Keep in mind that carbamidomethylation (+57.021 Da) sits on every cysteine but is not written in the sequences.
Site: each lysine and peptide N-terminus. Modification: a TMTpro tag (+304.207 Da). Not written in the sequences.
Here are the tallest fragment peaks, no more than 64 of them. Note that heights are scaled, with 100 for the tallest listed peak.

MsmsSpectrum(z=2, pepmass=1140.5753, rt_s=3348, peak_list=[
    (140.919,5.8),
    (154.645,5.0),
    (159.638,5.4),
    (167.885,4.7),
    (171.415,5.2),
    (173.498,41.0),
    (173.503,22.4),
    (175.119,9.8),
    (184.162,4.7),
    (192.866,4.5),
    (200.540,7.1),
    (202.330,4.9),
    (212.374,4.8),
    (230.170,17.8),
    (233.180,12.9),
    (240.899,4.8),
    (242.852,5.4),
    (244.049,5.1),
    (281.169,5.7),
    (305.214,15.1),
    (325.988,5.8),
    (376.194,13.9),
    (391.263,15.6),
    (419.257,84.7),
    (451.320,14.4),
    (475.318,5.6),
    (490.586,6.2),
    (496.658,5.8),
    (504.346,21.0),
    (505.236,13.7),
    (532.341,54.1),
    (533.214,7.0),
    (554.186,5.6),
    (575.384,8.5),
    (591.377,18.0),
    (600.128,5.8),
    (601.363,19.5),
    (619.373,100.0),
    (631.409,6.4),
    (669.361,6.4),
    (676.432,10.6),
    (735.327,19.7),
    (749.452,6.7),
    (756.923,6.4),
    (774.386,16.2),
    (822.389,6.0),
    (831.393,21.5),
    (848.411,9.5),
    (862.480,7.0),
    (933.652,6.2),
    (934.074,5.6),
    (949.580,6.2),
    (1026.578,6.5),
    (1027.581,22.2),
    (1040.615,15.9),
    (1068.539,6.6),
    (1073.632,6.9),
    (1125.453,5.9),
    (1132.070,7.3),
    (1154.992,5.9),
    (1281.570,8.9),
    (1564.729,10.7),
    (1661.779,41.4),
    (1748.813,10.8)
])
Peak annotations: [(175.119, "y1 +R"), (376.194, "y3 +SN"), (505.236, "y4 +E"), (735.327, "y6 +TE"), (848.411, "y7 +I"), (1281.570, "y11"), (1564.729, "y14 +PSV"), (1661.779, "y15 +P"), (831.393, "y15^2+"), (1748.813, "y16 +S"), (419.257, "b1 +N"), (532.341, "b2 +L"), (619.373, "b3 +S"), (822.389, "y15-H2O^2+"), (601.363, "b3-H2O"), (391.263, "a1"), (504.346, "a2"), (591.377, "a3"), (1132.070, "p-NH3^2+"), (305.214, "intact tag")]
Best candidate: NLSPPSVSSQMITEESNR (0.99)
Modified residues: only the fixed ones | Molecular formula: C88[13C]7H159N25[15N]2O35S | Error: -1.2 ppm | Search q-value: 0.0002 | Observed mass: 2279.136 Da | Order taken from the database: P5-V7, S8-M11, T13-E14, S16-N17

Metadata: Sample organism: Rattus norvegicus. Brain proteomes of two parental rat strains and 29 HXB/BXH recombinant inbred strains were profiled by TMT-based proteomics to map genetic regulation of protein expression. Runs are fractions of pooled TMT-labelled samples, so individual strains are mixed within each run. Conditions of this sample: material: whole brain. Protein cleavage by trypsin. Note that the data were acquired on Orbitrap Fusion with HCD fragmentation.